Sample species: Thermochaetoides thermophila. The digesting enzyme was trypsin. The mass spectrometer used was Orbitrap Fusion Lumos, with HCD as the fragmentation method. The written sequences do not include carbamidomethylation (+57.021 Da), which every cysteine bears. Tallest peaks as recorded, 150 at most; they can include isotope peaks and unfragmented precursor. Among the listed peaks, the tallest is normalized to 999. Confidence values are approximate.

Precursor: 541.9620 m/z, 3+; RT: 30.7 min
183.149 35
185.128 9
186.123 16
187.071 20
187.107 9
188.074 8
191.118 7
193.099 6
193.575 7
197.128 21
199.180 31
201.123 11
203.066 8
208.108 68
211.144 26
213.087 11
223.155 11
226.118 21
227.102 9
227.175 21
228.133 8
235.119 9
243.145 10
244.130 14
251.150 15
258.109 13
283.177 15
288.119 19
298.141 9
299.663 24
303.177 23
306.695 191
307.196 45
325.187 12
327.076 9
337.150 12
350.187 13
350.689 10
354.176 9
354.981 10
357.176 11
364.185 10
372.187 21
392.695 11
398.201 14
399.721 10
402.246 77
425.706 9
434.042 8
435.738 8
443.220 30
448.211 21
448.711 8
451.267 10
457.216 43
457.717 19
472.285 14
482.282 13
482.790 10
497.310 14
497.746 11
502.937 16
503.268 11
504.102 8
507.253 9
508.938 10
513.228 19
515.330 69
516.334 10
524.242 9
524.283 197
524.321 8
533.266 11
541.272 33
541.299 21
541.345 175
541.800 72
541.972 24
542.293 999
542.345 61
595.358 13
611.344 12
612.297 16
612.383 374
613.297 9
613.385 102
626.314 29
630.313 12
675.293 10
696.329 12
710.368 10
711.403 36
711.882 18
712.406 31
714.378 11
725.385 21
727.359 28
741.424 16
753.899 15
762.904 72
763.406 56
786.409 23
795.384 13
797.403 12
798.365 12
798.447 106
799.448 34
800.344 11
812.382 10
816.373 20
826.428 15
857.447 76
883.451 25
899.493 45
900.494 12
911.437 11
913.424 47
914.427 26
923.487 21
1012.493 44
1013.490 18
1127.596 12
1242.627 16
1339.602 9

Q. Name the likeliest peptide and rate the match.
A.
1. VPGKDDITGEPLVQR | 0.99

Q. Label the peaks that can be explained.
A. y2 303.18, y3 402.25, y4 515.33, y5 612.38, y5(2+) 306.70, y6 741.42, y7 798.45, y8 899.49, y10 1127.60, y11 1242.63, y13(2+) 714.38, y14(2+) 762.90, y14(3+) 508.94, b2 197.13, b6 612.30, b7 725.39, b8 826.43, b9 883.45, b10 1012.49, y5-NH3 595.36, y14-H2O(2+) 753.90, b6-NH3(2+) 298.14, b10-H2O(2+) 497.75, int. PL-CO 183.15, int. GK 186.12, int. GE 187.07, int. PL 211.14, int. EP 227.10, int. VQ 228.13, int. KD 244.13, int. PGK 283.18, int. TGE 288.12, int. PGKD 398.20, int. PGKDD 513.23, int. PGKDDI 626.31, y5(2+) 13C 307.20, y4 13C 516.33, b6 13C 613.30, y5 13C 613.39, y14(2+) 13C 763.41, y7 13C 799.45, y8 13C 900.49, b10 13C 1013.49